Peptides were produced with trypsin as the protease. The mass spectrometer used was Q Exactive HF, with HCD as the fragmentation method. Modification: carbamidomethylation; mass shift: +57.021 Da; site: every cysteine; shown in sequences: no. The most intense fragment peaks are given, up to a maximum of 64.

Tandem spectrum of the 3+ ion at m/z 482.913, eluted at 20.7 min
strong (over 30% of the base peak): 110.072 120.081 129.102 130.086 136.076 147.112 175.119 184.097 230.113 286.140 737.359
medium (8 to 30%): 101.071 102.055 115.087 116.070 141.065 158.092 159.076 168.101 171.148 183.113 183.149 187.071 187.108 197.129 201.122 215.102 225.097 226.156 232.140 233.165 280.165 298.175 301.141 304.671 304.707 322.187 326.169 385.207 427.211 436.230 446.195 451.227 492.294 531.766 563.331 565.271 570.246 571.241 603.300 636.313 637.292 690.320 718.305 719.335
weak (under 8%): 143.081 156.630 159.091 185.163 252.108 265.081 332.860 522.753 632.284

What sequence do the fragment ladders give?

At charge 3+, a precursor m/z of 482.913 gives a neutral mass of 1445.717 Da.

y ions, from the C-terminus, starting at water plus a proton (19.018):
y1 175.119: +156.101 = R
y2 322.187: +147.068 = F
y3 436.230: +114.043 = N
y4 565.271: +129.041 = E
y5 636.313: +71.042 = A
y6 737.359: +101.046 = T
What remains between the final y ion and the whole peptide (MH+)? 709.37 = an open gap

b series read N-terminus first; origin at a proton (1.007):
b(n) 187.071: +186.064 = possibly W, or A + D, or E + G
b(n) 286.140: +99.069 = V
b(n) 385.207: +99.067 = V

From b 385.207, y 737.359 and the neutral mass: 325.17 = an open gap

These singly charged ions give only part of the sequence: <gap 186.064>VV<gap 325.17>TAENFR.

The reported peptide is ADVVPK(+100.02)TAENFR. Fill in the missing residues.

Gap 186.064 -> AD (186.064)
Gap 325.17 -> PK(+100.02) (325.164)
Total: 1445.715 Da calculated, 1445.717 Da from the precursor.

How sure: 0.99
Peak identities: 120.081 is immonium F, 175.119 is y1, 286.140 is b3, 737.359 is y6, 187.071 is b2, 636.313 is y5, 565.271 is y4, 159.076 is a2, 322.187 is y2, 436.230 is y3, 531.766 is y8++, 385.207 is b4, 102.055 is immonium E, 158.092 is y1-NH3, 522.753 is y8-H2O++